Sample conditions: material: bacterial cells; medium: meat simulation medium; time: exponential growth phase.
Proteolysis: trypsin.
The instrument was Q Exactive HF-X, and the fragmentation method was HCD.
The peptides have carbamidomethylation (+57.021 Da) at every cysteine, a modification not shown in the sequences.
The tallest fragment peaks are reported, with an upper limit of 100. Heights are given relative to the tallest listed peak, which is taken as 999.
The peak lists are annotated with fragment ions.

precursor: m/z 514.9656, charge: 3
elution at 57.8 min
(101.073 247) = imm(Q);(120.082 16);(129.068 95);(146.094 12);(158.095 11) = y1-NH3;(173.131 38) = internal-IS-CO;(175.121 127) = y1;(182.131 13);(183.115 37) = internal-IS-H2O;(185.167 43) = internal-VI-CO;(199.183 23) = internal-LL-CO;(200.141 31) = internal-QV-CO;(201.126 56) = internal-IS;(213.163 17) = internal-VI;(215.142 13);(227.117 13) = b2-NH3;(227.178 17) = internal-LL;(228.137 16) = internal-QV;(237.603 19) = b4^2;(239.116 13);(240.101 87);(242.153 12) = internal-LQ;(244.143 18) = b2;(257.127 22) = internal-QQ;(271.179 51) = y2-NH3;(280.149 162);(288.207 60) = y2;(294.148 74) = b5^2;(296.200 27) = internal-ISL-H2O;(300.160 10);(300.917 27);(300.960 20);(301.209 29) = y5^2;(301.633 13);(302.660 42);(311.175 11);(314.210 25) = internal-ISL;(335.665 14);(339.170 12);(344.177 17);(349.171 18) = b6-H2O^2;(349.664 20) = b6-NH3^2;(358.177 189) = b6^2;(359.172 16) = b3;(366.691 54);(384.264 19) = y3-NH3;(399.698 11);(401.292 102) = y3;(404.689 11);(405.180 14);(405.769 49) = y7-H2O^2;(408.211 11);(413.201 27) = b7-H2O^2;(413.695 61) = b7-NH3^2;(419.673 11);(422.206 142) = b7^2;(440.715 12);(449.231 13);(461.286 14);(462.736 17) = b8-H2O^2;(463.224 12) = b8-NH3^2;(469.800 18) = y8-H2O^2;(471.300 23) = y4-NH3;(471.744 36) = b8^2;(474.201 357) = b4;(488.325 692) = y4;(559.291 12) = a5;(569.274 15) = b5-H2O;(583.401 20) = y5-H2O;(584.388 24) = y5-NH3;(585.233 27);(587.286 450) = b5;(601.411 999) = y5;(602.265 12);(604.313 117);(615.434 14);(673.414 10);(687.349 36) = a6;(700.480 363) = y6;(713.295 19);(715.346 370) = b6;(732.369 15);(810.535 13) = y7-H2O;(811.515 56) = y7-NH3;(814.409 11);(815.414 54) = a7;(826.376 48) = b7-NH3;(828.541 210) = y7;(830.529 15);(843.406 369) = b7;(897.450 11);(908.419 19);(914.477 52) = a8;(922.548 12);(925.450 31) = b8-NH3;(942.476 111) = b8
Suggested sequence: SRDDLQQVISLLR
Estimated probability: 0.99
Modifications: none | Chemical formula: C65H115N21O22 | Calculated monoisotopic mass: 1541.8526 Da | Measured neutral mass: 1541.875 Da | Order not shown by the fragments: S1-R2